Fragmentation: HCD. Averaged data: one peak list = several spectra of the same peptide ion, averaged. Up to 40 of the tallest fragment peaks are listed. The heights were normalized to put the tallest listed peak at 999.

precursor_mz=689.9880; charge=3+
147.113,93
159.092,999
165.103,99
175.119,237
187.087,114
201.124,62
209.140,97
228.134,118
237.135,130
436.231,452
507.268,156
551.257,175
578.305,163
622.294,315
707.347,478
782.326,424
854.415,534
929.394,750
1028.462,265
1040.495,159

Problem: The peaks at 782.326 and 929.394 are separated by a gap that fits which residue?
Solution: The gap equals 147.068 and corresponds to phenylalanine (F), which has a residue mass of 147.068.

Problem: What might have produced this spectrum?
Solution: HVAQAAEFWVFC[+57.0215]ADFNR (confidence 0.99)

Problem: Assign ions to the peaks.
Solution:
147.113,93 ?
159.092,999 immonium W
165.103,99 ?
175.119,237 y_1
187.087,114 ?
201.124,62 ?
209.140,97 a_2
228.134,118 ?
237.135,130 b_2
436.231,452 b_4
507.268,156 b_5
551.257,175 y_4
578.305,163 b_6
622.294,315 y_5
707.347,478 b_7
782.326,424 y_6
854.415,534 b_8
929.394,750 y_7
1028.462,265 y_8
1040.495,159 b_9

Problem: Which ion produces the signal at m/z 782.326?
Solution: The peak at m/z 782.326 belongs to y_6, i.e. the last 6 residues (CADFNR), charge 1+.